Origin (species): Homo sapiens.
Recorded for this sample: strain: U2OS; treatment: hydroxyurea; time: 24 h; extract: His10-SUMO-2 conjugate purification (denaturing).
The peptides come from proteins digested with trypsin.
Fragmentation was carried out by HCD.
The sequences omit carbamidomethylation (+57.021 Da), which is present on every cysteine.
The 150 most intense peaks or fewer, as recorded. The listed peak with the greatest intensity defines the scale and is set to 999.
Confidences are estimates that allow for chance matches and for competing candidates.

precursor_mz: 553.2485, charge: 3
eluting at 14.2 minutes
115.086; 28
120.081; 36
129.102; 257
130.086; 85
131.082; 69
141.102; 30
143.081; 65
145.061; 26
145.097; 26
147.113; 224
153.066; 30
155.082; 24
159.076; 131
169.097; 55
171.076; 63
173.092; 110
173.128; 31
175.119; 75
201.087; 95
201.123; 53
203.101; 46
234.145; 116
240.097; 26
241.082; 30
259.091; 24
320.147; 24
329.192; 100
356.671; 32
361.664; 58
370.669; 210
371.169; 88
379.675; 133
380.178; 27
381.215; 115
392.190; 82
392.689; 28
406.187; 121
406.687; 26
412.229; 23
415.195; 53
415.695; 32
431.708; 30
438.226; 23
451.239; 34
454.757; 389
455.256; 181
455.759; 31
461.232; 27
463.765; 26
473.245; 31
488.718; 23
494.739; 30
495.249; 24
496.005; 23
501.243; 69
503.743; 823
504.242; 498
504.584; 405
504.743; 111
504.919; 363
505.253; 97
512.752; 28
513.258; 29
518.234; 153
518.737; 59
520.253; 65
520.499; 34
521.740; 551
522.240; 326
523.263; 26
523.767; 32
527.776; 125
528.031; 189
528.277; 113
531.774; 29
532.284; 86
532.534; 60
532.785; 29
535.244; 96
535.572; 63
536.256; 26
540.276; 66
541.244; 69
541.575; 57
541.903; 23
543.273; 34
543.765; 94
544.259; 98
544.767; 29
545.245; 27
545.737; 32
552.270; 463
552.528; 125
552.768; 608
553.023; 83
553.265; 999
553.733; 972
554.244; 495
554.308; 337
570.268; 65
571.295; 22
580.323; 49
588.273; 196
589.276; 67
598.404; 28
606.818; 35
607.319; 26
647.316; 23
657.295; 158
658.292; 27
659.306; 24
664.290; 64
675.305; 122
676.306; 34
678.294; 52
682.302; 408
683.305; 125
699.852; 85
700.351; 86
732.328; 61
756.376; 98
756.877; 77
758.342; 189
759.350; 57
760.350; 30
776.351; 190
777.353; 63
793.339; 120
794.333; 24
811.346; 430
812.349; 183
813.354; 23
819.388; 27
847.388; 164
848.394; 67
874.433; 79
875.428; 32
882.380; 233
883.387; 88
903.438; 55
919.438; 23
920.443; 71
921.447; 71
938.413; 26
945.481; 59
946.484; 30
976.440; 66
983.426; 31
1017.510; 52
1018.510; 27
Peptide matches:
* ARESGSSTAEEGDFSK, firm, 99%
Modified residues: none
Theoretical neutral mass: 1656.7227 Da
Matched intensity: 27%
Protein match: RE1-silencing transcription factor (REST, Q13127)
Location: 198-213
Taxon: Homo sapiens
Neutral mass: 1656.724 Da
Order taken from the database: A1-G5, E11-D13
Fragment ions:
ion	m/z
y1	147.113
y2	234.145
y3	381.215
y6	682.302
y7	811.346
y8	882.380
y9	983.426
b5	501.243
b6	588.273
b7	675.305
b8	776.351
b9	847.388
b10	976.440
b10++	488.718
y1-H2O	129.102
y1-NH3	130.086
y5-H2O	535.244
y6-H2O	664.290
y7-H2O	793.339
y7-NH3	794.333
b6-H2O	570.268
b7-H2O	657.295
b8-H2O	758.342
b8-H2O++	379.675
b9-H2O++	415.195
a3	329.192
a5	473.245
imm F	120.081
b8-H2O++ isotope	380.178
b9-H2O++ isotope	415.695
b6 isotope	589.276
b7-H2O isotope	658.292
b7 isotope	676.306
y6 isotope	683.305
b8-H2O isotope	759.350
b8-H2O 2nd isotope	760.350
b8 isotope	777.353
y7 isotope	812.349
y7 2nd isotope	813.354
b9 isotope	848.394
y8 isotope	883.387